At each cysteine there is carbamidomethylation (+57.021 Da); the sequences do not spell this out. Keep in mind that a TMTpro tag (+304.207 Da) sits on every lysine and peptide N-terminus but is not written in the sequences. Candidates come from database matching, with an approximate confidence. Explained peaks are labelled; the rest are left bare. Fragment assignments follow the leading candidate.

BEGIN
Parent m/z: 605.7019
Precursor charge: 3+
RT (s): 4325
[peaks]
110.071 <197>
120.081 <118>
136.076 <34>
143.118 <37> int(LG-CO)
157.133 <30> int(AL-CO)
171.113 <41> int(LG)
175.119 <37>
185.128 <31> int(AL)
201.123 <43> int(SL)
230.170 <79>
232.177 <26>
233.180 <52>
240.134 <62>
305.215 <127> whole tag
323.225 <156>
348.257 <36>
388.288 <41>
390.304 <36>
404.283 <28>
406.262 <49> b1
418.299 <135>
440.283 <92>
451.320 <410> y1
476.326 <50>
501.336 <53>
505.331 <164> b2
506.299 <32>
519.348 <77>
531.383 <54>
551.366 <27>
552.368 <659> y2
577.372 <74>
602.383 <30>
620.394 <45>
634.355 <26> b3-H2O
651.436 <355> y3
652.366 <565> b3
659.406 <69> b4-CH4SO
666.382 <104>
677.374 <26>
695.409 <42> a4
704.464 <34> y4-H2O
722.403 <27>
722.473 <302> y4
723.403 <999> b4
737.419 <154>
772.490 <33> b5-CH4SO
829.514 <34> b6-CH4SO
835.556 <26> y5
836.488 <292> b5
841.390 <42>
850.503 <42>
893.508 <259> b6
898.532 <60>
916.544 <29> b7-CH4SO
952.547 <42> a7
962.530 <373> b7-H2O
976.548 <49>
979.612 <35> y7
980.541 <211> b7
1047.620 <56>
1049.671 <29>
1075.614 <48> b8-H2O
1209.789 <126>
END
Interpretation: TVM[Oxidation]ALGSLAVTK
Confidence in the match: almost certain, 99%
Alternatives: none close
Modified residues: oxidation on M3
Formula: C68[13C]14H145N15[15N]4O23S
Calculated monoisotopic mass: 1814.0833 Da
Cleavages seen: 11 of 11
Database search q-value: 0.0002
Observed mass: 1814.084 Da
Order not fixed by the main ion series: none

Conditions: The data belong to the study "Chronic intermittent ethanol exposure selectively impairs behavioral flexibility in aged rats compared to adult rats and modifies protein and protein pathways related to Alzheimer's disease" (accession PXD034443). organism=Rattus norvegicus. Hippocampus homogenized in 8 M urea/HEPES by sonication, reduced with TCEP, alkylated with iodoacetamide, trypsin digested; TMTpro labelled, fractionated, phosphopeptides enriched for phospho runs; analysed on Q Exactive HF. Experimental condition: material: hippocampus; time: aged (70 weeks old at start); tmt mix: ethanol gavage and water gavage rats; fraction: 16. Cleaved with trypsin. The instrument in this experiment was Q Exactive HF.